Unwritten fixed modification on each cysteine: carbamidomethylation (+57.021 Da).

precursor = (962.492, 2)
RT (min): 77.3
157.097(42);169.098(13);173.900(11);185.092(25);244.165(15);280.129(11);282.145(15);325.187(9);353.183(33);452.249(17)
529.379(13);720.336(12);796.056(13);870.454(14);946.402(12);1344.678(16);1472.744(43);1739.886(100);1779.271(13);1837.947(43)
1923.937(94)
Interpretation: SPPAVQQDNVDEDLIRK (fairly confident, 90%)
Mods: none; Elemental formula: C81H134N24O30; Organism: Rattus norvegicus; Observed mass: 1922.969 Da; Residues whose order the peaks leave open: S1-P2, Q7-D13, L14-K17
Marked peaks: 1739.89 y15, 1472.74 y12, 157.10 a2, 353.18 b4, 185.09 b2, 452.25 b5, 1344.68 y11, 282.15 b3, 870.45 y15++, 169.10 int(PA), 529.38 y4, 325.19 a4

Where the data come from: Sample source (organism): Rattus norvegicus. The peptides come from proteins digested with trypsin. Acquisition instrument: Q Exactive.